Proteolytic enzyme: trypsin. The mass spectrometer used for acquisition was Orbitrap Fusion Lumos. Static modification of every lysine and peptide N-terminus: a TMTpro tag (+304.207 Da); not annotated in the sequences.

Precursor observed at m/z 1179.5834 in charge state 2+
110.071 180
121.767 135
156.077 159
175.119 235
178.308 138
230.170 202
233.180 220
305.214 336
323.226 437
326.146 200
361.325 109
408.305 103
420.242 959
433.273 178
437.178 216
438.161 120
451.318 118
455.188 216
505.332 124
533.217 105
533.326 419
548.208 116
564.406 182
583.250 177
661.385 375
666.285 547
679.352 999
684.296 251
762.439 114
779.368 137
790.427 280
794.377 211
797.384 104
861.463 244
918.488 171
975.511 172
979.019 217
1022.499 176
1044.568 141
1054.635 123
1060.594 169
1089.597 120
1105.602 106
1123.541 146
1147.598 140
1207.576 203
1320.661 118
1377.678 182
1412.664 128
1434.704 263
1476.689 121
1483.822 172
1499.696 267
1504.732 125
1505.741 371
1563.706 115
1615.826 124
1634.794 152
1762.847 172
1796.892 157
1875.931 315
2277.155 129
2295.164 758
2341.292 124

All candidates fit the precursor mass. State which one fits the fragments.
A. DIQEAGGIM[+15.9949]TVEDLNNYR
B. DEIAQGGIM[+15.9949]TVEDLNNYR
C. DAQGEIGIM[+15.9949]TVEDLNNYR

A
Matched b and y ion counts: 12 for A, 9 for B and 8 for C.

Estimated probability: 99%
Peak assignments: 679.352 = y5, 420.242 = b1, 533.326 = b2, 661.385 = b3, 305.214 = cleaved tag, 790.427 = b4, 861.463 = b5, 175.119 = y1, 794.377 = y6, 1022.499 = y8, 975.511 = b7, 918.488 = b6, 1123.541 = y9, 1504.732 = y14-CH4SO, 505.332 = a2, 1615.826 = b13-CH4SO